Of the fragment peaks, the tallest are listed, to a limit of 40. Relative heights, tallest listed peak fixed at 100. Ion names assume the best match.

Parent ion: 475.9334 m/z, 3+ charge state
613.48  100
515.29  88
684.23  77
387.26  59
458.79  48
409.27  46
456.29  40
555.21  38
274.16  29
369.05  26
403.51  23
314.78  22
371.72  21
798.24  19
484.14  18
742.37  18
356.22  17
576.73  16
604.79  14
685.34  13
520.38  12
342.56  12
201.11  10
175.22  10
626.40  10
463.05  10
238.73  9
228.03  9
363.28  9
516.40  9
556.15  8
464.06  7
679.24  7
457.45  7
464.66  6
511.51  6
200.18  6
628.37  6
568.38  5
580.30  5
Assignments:
ion	m/z
b2	201.11
y2	274.16
y5++	314.78
b6++	342.56
y6++	371.72
y3	387.26
b8++	456.29
b4	484.14
y4	515.29
y4 isotope	516.40
b9++	520.38
b5	555.21
b5 isotope	556.15
b10++	576.73
y10++	613.48
b11++	626.40
y5	628.37
b6	684.23
b6 isotope	685.34
y6	742.37
b7	798.24
Leading candidate: LSPWAENLQIVR
Probability correct: 0.99
Monoisotopic mass: 1424.7776 Da
Matched intensity: 70%
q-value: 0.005
Precursor neutral mass: 1424.778 Da

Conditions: Sample organism: Arabidopsis thaliana. The sample: genotype: transgenic YFP-NPH3; extract: GFP-Trap immunoprecipitate. Proteins were proteolysed with trypsin. The instrument was LTQ Orbitrap. Fragment tolerance: 0.5 m/z.